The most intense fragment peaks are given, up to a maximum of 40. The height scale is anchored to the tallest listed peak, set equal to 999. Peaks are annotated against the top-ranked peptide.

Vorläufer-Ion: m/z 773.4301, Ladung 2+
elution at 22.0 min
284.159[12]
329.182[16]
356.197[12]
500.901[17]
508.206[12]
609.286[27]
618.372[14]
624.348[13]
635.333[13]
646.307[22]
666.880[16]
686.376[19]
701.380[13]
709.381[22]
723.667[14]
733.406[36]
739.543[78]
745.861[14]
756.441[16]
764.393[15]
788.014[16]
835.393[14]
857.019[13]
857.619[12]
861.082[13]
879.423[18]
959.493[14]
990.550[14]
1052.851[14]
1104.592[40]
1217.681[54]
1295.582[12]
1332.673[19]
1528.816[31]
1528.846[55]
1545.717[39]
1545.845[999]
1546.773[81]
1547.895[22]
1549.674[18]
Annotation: 1545.845 is prec, 1217.681 is y10, 1104.592 is y9, 733.406 is y6, 329.182 is b4, 618.372 is y5, 990.550 is y8
Best match: SGALLNEKDKETLK
Confidence: 90%
Modified residues: none
Error: +3.0 ppm
Share of listed intensity explained: 62%
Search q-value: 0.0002
Precursor neutral mass: 1544.846 Da

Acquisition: Species sampled: Chryseobacterium nematophagum. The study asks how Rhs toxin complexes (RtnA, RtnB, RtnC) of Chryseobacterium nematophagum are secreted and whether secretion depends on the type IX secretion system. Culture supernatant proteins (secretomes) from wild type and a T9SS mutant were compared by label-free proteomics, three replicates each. Sample details: material: culture supernatant (secreted proteins); genotype: wild type; time: overnight culture; extract: TCA precipitation. The digesting enzyme was trypsin. Data acquired on timsTOF HT.